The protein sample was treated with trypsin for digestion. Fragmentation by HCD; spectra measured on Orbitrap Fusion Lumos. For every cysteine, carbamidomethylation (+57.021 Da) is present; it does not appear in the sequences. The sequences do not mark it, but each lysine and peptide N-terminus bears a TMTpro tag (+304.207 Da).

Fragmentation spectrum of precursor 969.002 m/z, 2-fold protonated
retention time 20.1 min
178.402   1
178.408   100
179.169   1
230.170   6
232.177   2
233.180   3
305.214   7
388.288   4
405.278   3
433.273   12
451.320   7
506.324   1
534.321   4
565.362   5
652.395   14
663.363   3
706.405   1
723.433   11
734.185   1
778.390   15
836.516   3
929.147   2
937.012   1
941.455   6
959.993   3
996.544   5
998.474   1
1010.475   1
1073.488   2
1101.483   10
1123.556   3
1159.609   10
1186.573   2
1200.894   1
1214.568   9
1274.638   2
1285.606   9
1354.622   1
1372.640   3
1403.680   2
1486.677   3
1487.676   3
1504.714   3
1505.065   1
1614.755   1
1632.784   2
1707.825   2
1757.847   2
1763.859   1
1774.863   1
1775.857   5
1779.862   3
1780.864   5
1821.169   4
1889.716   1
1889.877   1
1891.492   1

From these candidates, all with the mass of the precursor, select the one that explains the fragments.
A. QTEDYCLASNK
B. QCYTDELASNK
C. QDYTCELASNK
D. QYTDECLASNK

QTEDYCLASNK (A). b and y ions that find a matching peak: 19 for A, 12 for B, 12 for C and 14 for D.

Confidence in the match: 99%
Labelled peaks: tag ion (305.214), a1 (405.278), b1 (433.273), y1 (451.320), a2 (506.324), b2 (534.321), y2 (565.362), y3 (652.395), b3 (663.363), y4-NH3 (706.405), y4 (723.433), b4 (778.390), y5 (836.516), b5 (941.455), p-H2O++ (959.993), y6 (996.544), a6 (1073.488), b6 (1101.483), y7 (1159.609), a7 (1186.573), b7 (1214.568), y8 (1274.638), b8 (1285.606), b9-H2O (1354.622), b9 (1372.640), y9 (1403.680), b10 (1486.677), b10 13C (1487.676)